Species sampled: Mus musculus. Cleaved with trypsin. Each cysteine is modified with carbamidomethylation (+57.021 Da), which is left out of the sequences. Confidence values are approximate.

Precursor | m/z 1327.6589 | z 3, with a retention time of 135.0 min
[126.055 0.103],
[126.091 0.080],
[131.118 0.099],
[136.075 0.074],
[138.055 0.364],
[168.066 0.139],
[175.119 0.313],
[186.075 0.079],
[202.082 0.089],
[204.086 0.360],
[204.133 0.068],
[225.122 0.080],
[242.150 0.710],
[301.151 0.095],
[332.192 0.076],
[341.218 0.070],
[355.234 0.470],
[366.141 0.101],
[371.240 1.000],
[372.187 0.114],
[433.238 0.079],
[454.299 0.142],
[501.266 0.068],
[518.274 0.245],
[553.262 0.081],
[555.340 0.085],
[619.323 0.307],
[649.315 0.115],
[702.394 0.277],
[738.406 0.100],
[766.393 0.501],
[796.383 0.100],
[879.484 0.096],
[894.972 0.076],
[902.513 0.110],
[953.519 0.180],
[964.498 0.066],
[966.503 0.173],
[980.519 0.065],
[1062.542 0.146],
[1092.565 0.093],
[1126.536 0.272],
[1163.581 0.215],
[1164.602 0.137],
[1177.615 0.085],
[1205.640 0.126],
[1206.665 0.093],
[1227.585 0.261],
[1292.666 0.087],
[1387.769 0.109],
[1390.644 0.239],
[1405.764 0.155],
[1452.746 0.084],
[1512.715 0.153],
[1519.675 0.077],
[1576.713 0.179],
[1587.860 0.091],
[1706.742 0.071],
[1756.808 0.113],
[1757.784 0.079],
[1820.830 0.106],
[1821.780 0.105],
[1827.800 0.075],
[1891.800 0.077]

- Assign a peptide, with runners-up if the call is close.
  - IQLVSSTPHELSISISNVALADEGEYTCSIFTM(+15.99)PVR (99%)

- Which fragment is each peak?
  175.12 = y1+ | 371.24 = y3+ | 518.27 = y4+ | 619.32 = y5+ | 766.39 = y6+ | 879.48 = y7+ | 966.50 = y8+ | 1126.54 = y9+ | 1227.59 = y10+ | 1390.64 = y11+ | 1519.68 = y12+ | 1576.71 = y13+ | 1891.80 = y16+ | 242.15 = b2+ | 355.23 = b3+ | 454.30 = b4+ | 1092.57 = b10+ | 1205.64 = b11+ | 1405.76 = b13+ | 953.52 = b18++ | 702.39 = y6-CH4SO+ | 902.51 = y8-CH4SO+ | 1062.54 = y9-CH4SO+ | 1163.58 = y10-CH4SO+ | 1512.72 = y13-CH4SO+ | 225.12 = b2-NH3+ | 1387.77 = b13-H2O+ | 1587.86 = b15-H2O+ | 894.97 = b17-H2O++ | 980.52 = b19-NH3++ | 202.08 = internal SN | 301.15 = internal SNV | 341.22 = internal QLV | 372.19 = internal SNVA | 136.08 = immonium Y